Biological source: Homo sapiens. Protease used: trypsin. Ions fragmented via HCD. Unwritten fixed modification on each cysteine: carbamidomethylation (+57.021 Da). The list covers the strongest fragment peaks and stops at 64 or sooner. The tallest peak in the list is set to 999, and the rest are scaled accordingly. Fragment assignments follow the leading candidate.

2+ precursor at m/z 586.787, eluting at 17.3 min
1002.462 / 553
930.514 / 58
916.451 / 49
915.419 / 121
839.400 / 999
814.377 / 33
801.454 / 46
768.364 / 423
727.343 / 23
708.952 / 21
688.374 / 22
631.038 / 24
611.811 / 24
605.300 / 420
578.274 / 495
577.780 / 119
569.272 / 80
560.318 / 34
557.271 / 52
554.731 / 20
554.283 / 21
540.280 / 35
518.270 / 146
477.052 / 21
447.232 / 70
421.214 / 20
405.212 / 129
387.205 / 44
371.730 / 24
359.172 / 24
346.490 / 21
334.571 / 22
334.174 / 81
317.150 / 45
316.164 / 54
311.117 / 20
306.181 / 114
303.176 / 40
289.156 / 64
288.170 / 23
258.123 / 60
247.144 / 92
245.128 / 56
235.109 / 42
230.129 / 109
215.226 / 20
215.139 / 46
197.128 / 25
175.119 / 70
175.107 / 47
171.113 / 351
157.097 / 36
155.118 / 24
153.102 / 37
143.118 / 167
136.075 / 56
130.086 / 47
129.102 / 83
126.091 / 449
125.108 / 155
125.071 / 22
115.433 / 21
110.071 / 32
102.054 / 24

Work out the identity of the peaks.
136.075 -> Imm-Y, 143.118 -> a1, 171.113 -> b1, 175.119 -> y1, 235.109 -> YA internal, 306.181 -> a2, 316.164 -> b2-H2O, 317.150 -> b2-NH3, 334.174 -> b2, 359.172 -> y4-NH3, 387.205 -> b3-H2O, 405.212 -> b3, 447.232 -> y5, 518.270 -> y6, 577.780 -> precursor-H2O^2, 578.274 -> precursor-NH3^2, 605.300 -> y7, 768.364 -> y8, 839.400 -> y9, 1002.462 -> y10

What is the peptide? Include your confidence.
{"[Acetyl]-KYAYSAASGGR": "99%"}